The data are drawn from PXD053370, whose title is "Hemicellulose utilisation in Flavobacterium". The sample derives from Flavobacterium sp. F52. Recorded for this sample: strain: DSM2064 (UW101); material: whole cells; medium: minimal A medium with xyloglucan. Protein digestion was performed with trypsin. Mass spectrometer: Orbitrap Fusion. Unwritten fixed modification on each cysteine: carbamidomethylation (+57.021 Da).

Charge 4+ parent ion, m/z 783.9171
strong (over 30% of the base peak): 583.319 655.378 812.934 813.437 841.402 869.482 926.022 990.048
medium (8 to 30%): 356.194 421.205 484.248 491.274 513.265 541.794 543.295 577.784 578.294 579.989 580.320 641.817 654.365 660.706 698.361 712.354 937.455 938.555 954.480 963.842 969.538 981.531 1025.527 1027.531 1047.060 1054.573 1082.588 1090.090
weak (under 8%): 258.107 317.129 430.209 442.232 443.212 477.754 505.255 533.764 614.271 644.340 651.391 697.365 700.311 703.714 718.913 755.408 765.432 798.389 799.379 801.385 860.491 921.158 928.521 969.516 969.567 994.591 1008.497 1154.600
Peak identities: [(655.378, "y6"), (981.531, "y9"), (491.274, "y9(2+)"), (1082.588, "y10"), (541.794, "y10(2+)"), (718.913, "y13(2+)"), (812.934, "y15(2+)"), (869.482, "y16(2+)"), (579.989, "y16(3+)"), (926.022, "y17(2+)"), (990.048, "y18(2+)"), (1054.573, "y19(2+)"), (1090.090, "y20(2+)"), (755.408, "y27(4+)"), (356.194, "b3"), (484.248, "b4"), (583.319, "b5"), (712.354, "b6"), (841.402, "b7"), (954.480, "b8"), (1025.527, "b9"), (860.491, "y16-18(2+)"), (937.455, "b8-17"), (1008.497, "b9-17"), (258.107, "internal-EQ"), (317.129, "internal-GMQ"), (430.209, "internal-IGMQ"), (442.232, "internal-LAEQ"), (443.212, "internal-EELA"), (580.320, "y16(3+)+i"), (813.437, "y15(2+)+i")]
First choice: NLQQVEELAEQIIGMQLITPQTPPEGKK - 99%
PTMs: none
Formula: C137H230N36O45S
Precursor mass error: -4.6 ppm
Share of listed intensity explained: 71%
From protein: Succinate--CoA ligase [ADP-forming] subunit beta (sucC, A0AAC9CYZ6)
Residues the ladder does not order: L2-Q3, G14-M15, Q16-I18, P20-T22, P23-K28